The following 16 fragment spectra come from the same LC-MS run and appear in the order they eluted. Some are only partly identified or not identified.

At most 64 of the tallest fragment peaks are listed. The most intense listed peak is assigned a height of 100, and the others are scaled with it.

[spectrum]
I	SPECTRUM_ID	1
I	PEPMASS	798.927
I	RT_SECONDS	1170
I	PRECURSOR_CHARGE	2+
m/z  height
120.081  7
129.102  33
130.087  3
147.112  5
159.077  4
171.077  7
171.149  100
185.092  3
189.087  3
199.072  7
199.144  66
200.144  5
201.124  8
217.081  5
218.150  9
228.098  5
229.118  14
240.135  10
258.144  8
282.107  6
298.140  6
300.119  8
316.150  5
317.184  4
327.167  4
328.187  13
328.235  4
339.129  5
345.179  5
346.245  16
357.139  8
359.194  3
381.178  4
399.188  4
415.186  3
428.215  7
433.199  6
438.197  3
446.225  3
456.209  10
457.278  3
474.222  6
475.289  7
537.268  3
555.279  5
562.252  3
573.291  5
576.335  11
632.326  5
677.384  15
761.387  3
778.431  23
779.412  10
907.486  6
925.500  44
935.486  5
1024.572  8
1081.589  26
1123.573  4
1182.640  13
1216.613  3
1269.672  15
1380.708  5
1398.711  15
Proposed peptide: VVESTGVFTTTEKAK
How sure: 0.99
Runners-up: nothing close
Theoretical neutral mass: 1595.8407 Da
Fragment ions: 147.112 (y1); 218.150 (y2); 346.245 (y3); 475.289 (y4); 576.335 (y5); 677.384 (y6); 778.431 (y7); 925.500 (y8); 1024.572 (y9); 1081.589 (y10); 1182.640 (y11); 1269.672 (y12); 1398.711 (y13); 199.144 (b2); 328.187 (b3); 573.291 (b6); 129.102 (y1-H2O); 130.087 (y1-NH3); 201.124 (y2-NH3); 328.235 (y3-H2O); 457.278 (y4-H2O); 907.486 (y8-H2O); 1380.708 (y13-H2O); 555.279 (b6-H2O); 171.149 (a2); 159.077 (TG internal); 171.077 (ST-H2O internal); 189.087 (ST internal); 199.072 (ES-H2O internal); 217.081 (ES internal); 229.118 (VE internal); 240.135 (EK-H2O internal); 258.144 (EK internal); 298.140 (VES-H2O internal); 316.150 (VES internal); 345.179 (STGV internal); 359.194 (TEK internal); 120.081 (imm(F))

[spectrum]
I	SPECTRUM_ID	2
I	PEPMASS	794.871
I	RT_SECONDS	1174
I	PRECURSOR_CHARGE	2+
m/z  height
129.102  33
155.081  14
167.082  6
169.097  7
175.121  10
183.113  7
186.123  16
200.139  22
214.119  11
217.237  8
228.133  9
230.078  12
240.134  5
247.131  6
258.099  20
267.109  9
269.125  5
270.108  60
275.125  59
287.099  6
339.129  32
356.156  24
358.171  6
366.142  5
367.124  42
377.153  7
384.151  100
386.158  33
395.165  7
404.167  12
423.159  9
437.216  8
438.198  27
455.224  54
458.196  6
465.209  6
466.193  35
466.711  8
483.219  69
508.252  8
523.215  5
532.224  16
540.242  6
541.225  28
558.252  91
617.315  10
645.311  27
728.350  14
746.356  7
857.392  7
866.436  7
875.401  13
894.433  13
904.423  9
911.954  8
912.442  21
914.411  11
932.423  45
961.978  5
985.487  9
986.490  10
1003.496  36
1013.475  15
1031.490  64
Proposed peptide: HHEQLTEGVPGDNVG
How sure: 0.99
Runners-up: nothing close
Theoretical neutral mass: 1587.7277 Da
Fragment ions: 558.252 (y6); 275.125 (b2); 404.167 (b3); 532.224 (b4); 645.311 (b5); 746.356 (b6); 875.401 (b7); 932.423 (b8); 466.711 (b8++); 1031.490 (b9); 540.242 (y6-H2O); 541.225 (y6-NH3); 386.158 (b3-H2O); 728.350 (b6-H2O); 857.392 (b7-H2O); 914.411 (b8-H2O); 1013.475 (b9-H2O); 247.131 (a2); 617.315 (a5); 904.423 (a8); 1003.496 (a9); 270.108 (PGD internal); 287.099 (GDN internal); 377.153 (HEQ-H2O internal); 384.151 (PGDN internal); 395.165 (HEQ internal); 483.219 (PGDNV internal); 508.252 (HEQL internal)

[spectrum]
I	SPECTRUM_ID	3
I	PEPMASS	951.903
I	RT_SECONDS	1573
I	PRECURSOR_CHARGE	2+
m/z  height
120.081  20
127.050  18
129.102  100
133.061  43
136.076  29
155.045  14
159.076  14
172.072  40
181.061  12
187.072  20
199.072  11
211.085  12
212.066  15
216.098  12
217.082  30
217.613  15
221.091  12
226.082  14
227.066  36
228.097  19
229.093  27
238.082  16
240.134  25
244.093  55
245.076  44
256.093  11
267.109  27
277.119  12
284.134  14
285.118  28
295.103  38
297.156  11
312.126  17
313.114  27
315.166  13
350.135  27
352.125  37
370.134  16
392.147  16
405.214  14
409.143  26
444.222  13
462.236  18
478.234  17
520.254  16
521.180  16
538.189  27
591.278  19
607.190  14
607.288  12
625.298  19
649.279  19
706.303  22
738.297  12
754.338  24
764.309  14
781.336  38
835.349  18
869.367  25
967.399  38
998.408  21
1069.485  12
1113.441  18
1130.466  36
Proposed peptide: GNGTGGESIYGEKFEDEN
How sure: 0.90
Runners-up: nothing close
Theoretical neutral mass: 1901.7915 Da
Fragment ions: 133.061 (y1); 781.336 (y6); 967.399 (y8); 1130.466 (y9); 172.072 (b2); 229.093 (b3); 244.093 (y2-H2O); 245.076 (y2-NH3); 764.309 (y6-NH3); 1113.441 (y9-NH3); 155.045 (b2-NH3); 211.085 (b3-H2O); 212.066 (b3-NH3); 313.114 (b4-NH3); 370.134 (b5-NH3); 216.098 (GTG internal); 297.156 (GEK-H2O internal); 315.166 (GEK internal); 350.135 (YGE internal); 392.147 (FED internal); 405.214 (EKF internal); 462.236 (GEKF internal); 120.081 (imm(F)); 136.076 (imm(Y))

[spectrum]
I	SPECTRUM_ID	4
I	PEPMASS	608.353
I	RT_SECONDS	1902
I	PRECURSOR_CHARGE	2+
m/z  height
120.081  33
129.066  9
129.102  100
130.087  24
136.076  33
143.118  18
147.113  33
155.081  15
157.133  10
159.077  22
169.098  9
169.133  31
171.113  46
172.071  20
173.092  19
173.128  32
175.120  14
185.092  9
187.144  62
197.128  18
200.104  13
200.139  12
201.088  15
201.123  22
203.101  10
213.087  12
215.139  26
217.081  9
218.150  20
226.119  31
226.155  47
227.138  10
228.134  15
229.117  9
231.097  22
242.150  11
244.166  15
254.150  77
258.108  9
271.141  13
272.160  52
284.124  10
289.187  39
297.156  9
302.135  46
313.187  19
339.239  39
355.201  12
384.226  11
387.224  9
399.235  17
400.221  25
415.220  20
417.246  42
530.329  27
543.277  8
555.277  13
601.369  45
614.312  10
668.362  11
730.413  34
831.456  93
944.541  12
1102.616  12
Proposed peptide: IGTITEAIQAAK
How sure: 0.99
Runners-up: nothing close
Theoretical neutral mass: 1214.6871 Da
Fragment ions: 147.113 (y1); 218.150 (y2); 289.187 (y3); 417.246 (y4); 530.329 (y5); 601.369 (y6); 730.413 (y7); 831.456 (y8); 944.541 (y9); 1102.616 (y11); 171.113 (b2); 272.160 (b3); 129.102 (y1-H2O); 130.087 (y1-NH3); 200.139 (y2-H2O); 201.123 (y2-NH3); 399.235 (y4-H2O); 400.221 (y4-NH3); 254.150 (b3-H2O); 668.362 (b7-H2O); 143.118 (a2); 244.166 (a3); 159.077 (GT internal); 173.092 (EA-CO internal); 187.144 (TI-CO internal); 197.128 (TI-H2O internal); 200.104 (QA internal); 201.088 (EA internal); 203.101 (TE-CO internal); 213.087 (TE-H2O internal); 215.139 (TI internal); 231.097 (TE internal); 242.150 (IQ internal); 271.141 (QAA internal); 284.124 (TEA-H2O internal); 302.135 (TEA internal); 313.187 (AIQ internal); 384.226 (AIQA internal); 415.220 (ITEA internal)

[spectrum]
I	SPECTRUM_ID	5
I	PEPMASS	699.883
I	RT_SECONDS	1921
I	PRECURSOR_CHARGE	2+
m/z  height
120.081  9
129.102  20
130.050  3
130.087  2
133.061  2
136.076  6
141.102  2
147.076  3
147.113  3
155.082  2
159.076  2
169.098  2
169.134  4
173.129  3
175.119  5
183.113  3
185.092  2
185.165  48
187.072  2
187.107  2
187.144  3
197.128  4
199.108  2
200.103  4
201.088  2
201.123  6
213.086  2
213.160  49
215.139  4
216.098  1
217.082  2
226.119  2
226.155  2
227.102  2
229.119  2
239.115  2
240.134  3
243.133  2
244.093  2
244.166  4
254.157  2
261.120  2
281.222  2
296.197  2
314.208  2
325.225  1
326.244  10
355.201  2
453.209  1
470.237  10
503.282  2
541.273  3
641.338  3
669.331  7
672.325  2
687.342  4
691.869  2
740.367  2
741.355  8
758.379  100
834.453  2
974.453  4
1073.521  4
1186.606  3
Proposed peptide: LVIVTDPRTDAQA
How sure: 0.60
Runners-up: something unlisted (0.40)
Fragment ions: 758.379 (y7); 974.453 (y9); 1073.521 (y10); 1186.606 (y11); 213.160 (b2); 326.244 (b3); 200.103 (y2-H2O); 201.088 (y2-NH3); 740.367 (y7-H2O); 741.355 (y7-NH3); 185.165 (a2); 159.076 (DA-CO internal); 173.129 (VT-CO internal); 183.113 (VT-H2O internal); 185.092 (DP-CO internal); 187.072 (DA internal); 201.123 (VT internal); 213.086 (DP internal); 217.082 (TD internal); 296.197 (IVT-H2O internal); 314.208 (IVT internal); 470.237 (TDPR internal); 541.273 (PRTDA internal); 669.331 (PRTDAQ internal)

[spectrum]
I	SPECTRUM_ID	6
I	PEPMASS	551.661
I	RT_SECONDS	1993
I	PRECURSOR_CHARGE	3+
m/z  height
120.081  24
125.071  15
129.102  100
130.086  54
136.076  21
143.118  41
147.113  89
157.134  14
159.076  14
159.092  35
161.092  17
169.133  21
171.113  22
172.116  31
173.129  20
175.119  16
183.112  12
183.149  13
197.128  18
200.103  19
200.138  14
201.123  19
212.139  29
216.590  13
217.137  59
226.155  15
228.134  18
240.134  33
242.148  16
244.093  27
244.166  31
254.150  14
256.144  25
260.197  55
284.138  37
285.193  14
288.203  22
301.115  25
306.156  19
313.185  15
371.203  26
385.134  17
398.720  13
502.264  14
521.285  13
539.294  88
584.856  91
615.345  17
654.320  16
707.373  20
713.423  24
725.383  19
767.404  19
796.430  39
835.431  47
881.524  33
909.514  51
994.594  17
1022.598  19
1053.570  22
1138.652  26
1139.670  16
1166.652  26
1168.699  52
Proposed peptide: GGIGTVPVGRVETGIIK
How sure: 0.85
Runners-up: something unlisted (0.15)
Theoretical neutral mass: 1651.9621 Da
Fragment ions: 147.113 (y1); 260.197 (y2); 1168.699 (y11); 584.856 (y11++); 713.423 (y14++); 228.134 (b3); 129.102 (y1-H2O); 130.086 (y1-NH3); 200.138 (a3); 254.150 (PVG internal)

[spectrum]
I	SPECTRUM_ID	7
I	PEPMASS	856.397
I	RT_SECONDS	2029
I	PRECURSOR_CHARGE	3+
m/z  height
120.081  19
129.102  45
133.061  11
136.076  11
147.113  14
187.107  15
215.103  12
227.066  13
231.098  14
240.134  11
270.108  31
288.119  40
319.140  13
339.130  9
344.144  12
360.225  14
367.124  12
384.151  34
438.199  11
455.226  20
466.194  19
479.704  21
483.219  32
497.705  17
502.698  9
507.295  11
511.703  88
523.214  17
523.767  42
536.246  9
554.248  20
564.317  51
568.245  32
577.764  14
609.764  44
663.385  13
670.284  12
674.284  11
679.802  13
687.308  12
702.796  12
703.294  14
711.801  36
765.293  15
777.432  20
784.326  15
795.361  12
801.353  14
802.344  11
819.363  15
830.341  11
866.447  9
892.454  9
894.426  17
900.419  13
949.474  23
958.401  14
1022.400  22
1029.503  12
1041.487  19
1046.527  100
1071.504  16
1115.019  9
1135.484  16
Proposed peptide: [Formyl]-SVEM[Oxidation]HHEQLTEGVPGDNVGFNVK
How sure: 0.75
Runners-up: something unlisted (0.25)
Fragment ions: 147.113 (y1); 360.225 (y3); 507.295 (y4); 564.317 (y5); 663.385 (y6); 777.432 (y7); 892.454 (y8); 949.474 (y9); 1046.527 (y10); 523.767 (y10++); 215.103 (b2); 344.144 (b3); 765.293 (b6); 1022.400 (b8); 511.703 (b8++); 1135.484 (b9); 568.245 (b9++); 711.801 (b12++); 129.102 (y1-H2O); 1029.503 (y10-NH3); 830.341 (b7-CH4SO); 958.401 (b8-CH4SO); 502.698 (b8-H2O++); 609.764 (b10-H2O++); 674.284 (b11-H2O++); 702.796 (b12-H2O++); 703.294 (b12-NH3++); 801.353 (b14-NH3++); 187.107 (a2); 231.098 (TE internal); 270.108 (PGD internal); 288.119 (TEG internal); 319.140 (GFN internal); 384.151 (PGDN internal); 483.219 (PGDNV internal); 120.081 (imm(F))

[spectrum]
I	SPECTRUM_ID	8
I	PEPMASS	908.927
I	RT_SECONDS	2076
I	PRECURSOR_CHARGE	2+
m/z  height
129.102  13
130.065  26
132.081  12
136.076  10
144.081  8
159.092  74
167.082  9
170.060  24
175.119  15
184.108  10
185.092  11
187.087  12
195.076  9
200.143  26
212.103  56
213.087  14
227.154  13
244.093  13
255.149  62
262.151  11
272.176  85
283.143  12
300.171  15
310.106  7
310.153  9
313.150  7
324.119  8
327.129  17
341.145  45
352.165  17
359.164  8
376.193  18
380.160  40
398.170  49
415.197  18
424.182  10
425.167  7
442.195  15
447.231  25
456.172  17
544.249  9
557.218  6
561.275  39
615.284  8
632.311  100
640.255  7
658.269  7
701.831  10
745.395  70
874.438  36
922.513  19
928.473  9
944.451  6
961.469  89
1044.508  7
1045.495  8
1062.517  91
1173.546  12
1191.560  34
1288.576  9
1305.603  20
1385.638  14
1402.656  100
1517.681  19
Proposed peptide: WLDPNETSEIANANSR
How sure: 0.99
Runners-up: nothing close
Theoretical neutral mass: 1815.8388 Da
Fragment ions: 175.119 (y1); 262.151 (y2); 376.193 (y3); 447.231 (y4); 561.275 (y5); 632.311 (y6); 745.395 (y7); 874.438 (y8); 961.469 (y9); 1062.517 (y10); 1191.560 (y11); 1305.603 (y12); 1402.656 (y13); 701.831 (y13++); 1517.681 (y14); 300.171 (b2); 415.197 (b3); 359.164 (y3-NH3); 544.249 (y5-NH3); 615.284 (y6-NH3); 944.451 (y9-NH3); 1044.508 (y10-H2O); 1045.495 (y10-NH3); 1173.546 (y11-H2O); 1288.576 (y12-NH3); 1385.638 (y13-NH3); 272.176 (a2); 184.108 (PN-CO internal); 185.092 (DP-CO internal); 212.103 (PN internal); 213.087 (DP internal); 244.093 (NE internal); 327.129 (DPN internal); 341.145 (PNE internal); 442.195 (PNET internal); 456.172 (DPNE internal); 658.269 (PNETSE internal); 159.092 (imm(W))

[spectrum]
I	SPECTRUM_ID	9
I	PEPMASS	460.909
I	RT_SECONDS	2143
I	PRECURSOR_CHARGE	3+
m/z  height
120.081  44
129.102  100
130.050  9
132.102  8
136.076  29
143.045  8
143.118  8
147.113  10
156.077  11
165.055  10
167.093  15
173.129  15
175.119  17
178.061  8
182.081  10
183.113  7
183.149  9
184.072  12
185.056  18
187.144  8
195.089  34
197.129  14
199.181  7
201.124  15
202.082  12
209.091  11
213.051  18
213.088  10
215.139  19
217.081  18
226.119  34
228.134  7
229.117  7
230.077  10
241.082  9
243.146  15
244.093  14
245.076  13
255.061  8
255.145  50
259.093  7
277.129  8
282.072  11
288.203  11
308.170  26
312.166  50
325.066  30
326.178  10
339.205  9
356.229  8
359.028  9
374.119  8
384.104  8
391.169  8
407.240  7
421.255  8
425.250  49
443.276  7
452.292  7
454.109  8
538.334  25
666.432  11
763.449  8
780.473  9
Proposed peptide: NDEELNKLLGHV
How sure: 0.99
Runners-up: nothing close
Theoretical neutral mass: 1379.7045 Da
Fragment ions: 255.145 (y2); 312.166 (y3); 425.250 (y4); 538.334 (y5); 666.432 (y6); 780.473 (y7); 230.077 (b2); 407.240 (y4-H2O); 763.449 (y7-NH3); 213.051 (b2-NH3); 202.082 (a2); 308.170 (LGH internal); 356.229 (LNK internal); 374.119 (DEE internal); 421.255 (LLGH internal)

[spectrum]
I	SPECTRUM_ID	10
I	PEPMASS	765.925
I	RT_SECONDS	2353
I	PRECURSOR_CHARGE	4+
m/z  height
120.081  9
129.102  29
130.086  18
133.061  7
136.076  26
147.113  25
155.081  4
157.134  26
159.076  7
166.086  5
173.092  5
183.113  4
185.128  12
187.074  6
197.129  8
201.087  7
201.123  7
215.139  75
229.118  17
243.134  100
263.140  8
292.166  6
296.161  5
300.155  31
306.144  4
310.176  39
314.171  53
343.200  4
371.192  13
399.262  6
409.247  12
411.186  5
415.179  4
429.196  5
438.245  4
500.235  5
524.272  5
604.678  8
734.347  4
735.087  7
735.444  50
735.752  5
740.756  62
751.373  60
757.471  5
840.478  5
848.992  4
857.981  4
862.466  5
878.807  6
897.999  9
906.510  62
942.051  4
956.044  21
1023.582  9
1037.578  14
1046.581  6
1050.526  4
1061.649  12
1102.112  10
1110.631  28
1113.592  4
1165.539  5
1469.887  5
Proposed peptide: LEAIDAIDPPSRPTDKPLRLPLQDVYK
How sure: 0.90
Runners-up: nothing close
Theoretical neutral mass: 3059.6655 Da
Fragment ions: 147.113 (y1); 310.176 (y2); 409.247 (y3); 524.272 (y4); 862.466 (y7); 1469.887 (y12); 735.444 (y12++); 1110.631 (y19++); 740.756 (y19+++); 840.478 (y22+++); 878.807 (y23+++); 243.134 (b2); 314.171 (b3); 129.102 (y1-H2O); 130.086 (y1-NH3); 292.166 (y2-H2O); 1102.112 (y19-NH3++); 296.161 (b3-H2O); 215.139 (a2); 157.134 (AI-CO internal); 173.092 (EA-CO internal); 185.128 (AI internal); 201.087 (EA internal); 201.123 (ID-CO internal); 229.118 (ID internal); 263.140 (VY internal); 300.155 (AID internal); 371.192 (AIDA internal); 415.179 (DAID internal); 429.196 (EAID internal); 438.245 (PPSR internal); 136.076 (imm(Y))

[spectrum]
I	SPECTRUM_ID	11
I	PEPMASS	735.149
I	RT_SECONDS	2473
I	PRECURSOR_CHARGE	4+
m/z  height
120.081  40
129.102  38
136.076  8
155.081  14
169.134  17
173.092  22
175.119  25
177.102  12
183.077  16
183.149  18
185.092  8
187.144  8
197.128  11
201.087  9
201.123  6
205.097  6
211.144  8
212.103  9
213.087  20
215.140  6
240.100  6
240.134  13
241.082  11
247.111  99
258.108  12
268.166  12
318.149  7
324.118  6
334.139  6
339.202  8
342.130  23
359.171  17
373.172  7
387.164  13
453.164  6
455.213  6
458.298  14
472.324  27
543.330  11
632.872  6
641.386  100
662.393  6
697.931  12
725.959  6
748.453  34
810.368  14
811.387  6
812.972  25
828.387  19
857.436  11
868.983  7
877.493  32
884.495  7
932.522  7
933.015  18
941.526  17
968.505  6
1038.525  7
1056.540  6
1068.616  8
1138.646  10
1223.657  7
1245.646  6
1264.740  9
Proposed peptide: EAGFEKPSPIQEETIPVALTGRDILAR
How sure: 0.90
Runners-up: nothing close
Theoretical neutral mass: 2936.5607 Da
Fragment ions: 175.119 (y1); 472.324 (y4); 543.330 (y10++); 641.386 (y12++); 697.931 (y13++); 748.453 (y14++); 812.972 (y15++); 877.493 (y16++); 941.526 (y17++); 1138.646 (y21++); 201.087 (b2); 258.108 (b3); 1056.540 (b10); 884.495 (y8-NH3); 1068.616 (y10-NH3); 1264.740 (y12-NH3); 632.872 (y12-NH3++); 868.983 (y16-NH3++); 932.522 (y17-H2O++); 933.015 (y17-NH3++); 183.077 (b2-H2O); 240.100 (b3-H2O); 387.164 (b4-H2O); 828.387 (b8-H2O); 1038.525 (b10-H2O); 173.092 (a2); 169.134 (PV-CO internal); 177.102 (GF-CO internal); 183.149 (PI-CO internal); 185.092 (PS internal); 187.144 (TI-CO internal); 197.128 (PV internal); 205.097 (GF internal); 211.144 (PI internal); 215.140 (TI internal); 268.166 (PVA internal); 334.139 (GFE internal); 339.202 (PIQ internal); 120.081 (imm(F))

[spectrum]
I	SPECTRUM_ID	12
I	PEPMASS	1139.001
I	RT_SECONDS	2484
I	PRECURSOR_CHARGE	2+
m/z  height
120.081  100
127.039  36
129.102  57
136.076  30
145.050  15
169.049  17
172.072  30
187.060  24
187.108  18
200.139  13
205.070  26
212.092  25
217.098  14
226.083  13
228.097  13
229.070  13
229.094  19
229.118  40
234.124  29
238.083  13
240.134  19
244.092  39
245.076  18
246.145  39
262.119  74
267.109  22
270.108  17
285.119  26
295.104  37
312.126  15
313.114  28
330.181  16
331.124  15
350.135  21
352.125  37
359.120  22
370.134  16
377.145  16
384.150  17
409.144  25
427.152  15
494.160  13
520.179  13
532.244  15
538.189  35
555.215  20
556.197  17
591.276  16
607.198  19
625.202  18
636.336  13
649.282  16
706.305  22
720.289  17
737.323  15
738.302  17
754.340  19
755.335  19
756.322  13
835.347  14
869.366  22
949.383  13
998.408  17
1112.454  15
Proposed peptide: GNGTGGESIYGEKFEDENFNL
How sure: 0.50
Runners-up: something unlisted (0.50)
Fragment ions: 246.145 (y2); 172.072 (b2); 229.094 (b3); 229.118 (y2-NH3); 312.126 (b4-H2O); 313.114 (b4-NH3); 370.134 (b5-NH3); 427.152 (b6-NH3); 555.215 (b7-H2O); 556.197 (b7-NH3); 755.335 (b9-H2O); 756.322 (b9-NH3); 226.083 (GGE-H2O internal); 244.092 (GGE internal); 331.124 (GGES internal); 350.135 (YGE internal); 359.120 (DEN internal); 120.081 (imm(F)); 136.076 (imm(Y))

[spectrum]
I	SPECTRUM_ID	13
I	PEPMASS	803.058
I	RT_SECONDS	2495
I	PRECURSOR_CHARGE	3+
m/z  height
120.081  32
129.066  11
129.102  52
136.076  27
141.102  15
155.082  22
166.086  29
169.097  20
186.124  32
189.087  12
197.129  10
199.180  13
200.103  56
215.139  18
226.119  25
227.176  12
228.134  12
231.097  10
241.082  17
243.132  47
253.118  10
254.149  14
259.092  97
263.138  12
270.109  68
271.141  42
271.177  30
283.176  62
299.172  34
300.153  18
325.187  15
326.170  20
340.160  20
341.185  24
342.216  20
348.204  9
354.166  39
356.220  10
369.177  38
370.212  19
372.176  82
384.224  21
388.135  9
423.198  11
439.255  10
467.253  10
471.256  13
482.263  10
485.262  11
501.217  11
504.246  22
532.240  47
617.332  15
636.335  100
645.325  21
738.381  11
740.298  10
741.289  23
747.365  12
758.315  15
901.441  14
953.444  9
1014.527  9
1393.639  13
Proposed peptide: AGAVAPGDVYIPAGNTGMEPGKTSF
How sure: 0.99
Runners-up: nothing close
Theoretical neutral mass: 2406.1526 Da
Fragment ions: 166.086 (y1); 253.118 (y2); 354.166 (y3); 482.263 (y4); 636.335 (y6); 953.444 (y9); 1393.639 (y14); 129.066 (b2); 200.103 (b3); 299.172 (b4); 370.212 (b5); 738.381 (b9); 901.441 (b10); 1014.527 (b11); 747.365 (y7-H2O); 271.177 (a4); 342.216 (a5); 226.119 (APG internal); 228.134 (GAV internal); 270.109 (PGD internal); 283.176 (PGK internal); 325.187 (VAPG internal); 340.160 (PAGN internal); 369.177 (PGDV internal); 384.224 (PGKT internal); 471.256 (PGKTS internal); 532.240 (PGDVY internal); 645.325 (PGDVYI internal); 120.081 (imm(F)); 136.076 (imm(Y))

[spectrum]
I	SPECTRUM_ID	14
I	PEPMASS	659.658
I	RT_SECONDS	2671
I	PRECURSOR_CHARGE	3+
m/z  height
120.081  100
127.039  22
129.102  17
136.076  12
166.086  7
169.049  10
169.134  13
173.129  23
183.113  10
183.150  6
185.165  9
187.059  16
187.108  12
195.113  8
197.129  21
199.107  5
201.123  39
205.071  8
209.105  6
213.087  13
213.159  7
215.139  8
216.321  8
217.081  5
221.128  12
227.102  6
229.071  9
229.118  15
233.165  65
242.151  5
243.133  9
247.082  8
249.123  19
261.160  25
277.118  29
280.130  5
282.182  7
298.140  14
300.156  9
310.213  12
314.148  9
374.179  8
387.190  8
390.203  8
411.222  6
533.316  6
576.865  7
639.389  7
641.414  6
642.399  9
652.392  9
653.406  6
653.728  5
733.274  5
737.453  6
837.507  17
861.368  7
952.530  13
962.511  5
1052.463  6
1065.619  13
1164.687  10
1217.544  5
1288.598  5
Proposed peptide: IFEVSLADLQKDEDHAF
How sure: 0.90
Runners-up: nothing close
Theoretical neutral mass: 1975.9527 Da
Fragment ions: 166.086 (y1); 374.179 (y3); 733.274 (y6); 861.368 (y7); 1217.544 (y10); 1288.598 (y11); 261.160 (b2); 390.203 (b3); 233.165 (a2); 300.156 (LAD internal); 387.190 (SLAD internal); 120.081 (imm(F))

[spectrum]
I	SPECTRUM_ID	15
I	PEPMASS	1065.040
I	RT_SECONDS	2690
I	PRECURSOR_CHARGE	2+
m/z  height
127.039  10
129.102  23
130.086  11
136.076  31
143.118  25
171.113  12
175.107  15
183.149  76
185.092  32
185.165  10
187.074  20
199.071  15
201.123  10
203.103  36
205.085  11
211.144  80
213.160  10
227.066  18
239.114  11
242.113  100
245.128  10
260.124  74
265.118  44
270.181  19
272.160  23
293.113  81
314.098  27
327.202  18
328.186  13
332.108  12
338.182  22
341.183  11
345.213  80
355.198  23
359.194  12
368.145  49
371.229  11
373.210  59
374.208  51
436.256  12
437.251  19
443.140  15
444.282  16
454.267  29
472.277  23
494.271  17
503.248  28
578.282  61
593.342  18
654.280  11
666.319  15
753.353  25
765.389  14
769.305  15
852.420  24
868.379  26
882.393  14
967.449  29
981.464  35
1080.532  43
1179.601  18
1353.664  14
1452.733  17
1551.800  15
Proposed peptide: TTGIVLDSGDGVTHVVPIYEG
How sure: 0.90
Runners-up: nothing close
Theoretical neutral mass: 2128.0688 Da
Fragment ions: 205.085 (y2); 368.145 (y3); 578.282 (y5); 203.103 (b2); 260.124 (b3); 373.210 (b4); 472.277 (b5); 1353.664 (b14); 1452.733 (b15); 1551.800 (b16); 187.074 (y2-H2O); 185.092 (b2-H2O); 242.113 (b3-H2O); 355.198 (b4-H2O); 454.267 (b5-H2O); 175.107 (a2); 345.213 (a4); 444.282 (a5); 270.181 (GIV internal); 272.160 (TGI internal); 328.186 (VLD internal); 338.182 (VTH internal); 371.229 (TGIV internal); 374.208 (PIY internal); 437.251 (VTHV internal); 503.248 (PIYE internal); 136.076 (imm(Y))

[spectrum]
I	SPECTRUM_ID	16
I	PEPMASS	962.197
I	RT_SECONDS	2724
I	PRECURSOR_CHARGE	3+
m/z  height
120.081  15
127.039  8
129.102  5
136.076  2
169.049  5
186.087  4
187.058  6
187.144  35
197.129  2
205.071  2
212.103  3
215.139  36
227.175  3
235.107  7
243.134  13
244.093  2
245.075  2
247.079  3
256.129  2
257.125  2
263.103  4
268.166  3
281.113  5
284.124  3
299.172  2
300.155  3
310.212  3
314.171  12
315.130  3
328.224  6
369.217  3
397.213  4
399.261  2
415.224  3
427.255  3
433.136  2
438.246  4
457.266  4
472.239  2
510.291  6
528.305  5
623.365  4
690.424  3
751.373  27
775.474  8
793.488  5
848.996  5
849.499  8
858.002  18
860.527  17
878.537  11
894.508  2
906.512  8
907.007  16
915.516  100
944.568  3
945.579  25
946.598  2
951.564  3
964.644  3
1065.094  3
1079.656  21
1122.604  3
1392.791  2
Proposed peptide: TLLEAIDAIDPPSRPTDKPLRLPLQD
How sure: 0.90
Runners-up: nothing close
Theoretical neutral mass: 2883.5706 Da
Fragment ions: 472.239 (y4); 951.564 (y8); 1079.656 (y9); 1392.791 (y12); 915.516 (y16++); 1065.094 (y19++); 1122.604 (y20++); 215.139 (b2); 328.224 (b3); 457.266 (b4); 528.305 (b5); 244.093 (y2-H2O); 245.075 (y2-NH3); 906.512 (y16-H2O++); 907.007 (y16-NH3++); 197.129 (b2-H2O); 310.212 (b3-H2O); 510.291 (b5-H2O); 187.144 (a2); 227.175 (LL internal); 243.134 (LE internal); 300.155 (AID internal); 314.171 (LEA internal); 427.255 (LLEA internal); 438.246 (PPSR internal)

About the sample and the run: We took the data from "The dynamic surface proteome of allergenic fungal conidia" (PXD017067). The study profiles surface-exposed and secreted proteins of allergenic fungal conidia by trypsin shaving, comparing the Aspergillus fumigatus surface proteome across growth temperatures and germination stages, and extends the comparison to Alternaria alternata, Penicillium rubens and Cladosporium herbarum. Sample conditions: organism: Alternaria alternata; material: resting conidia. Cleaved with trypsin. Tandem mass spectra were obtained on Q Exactive.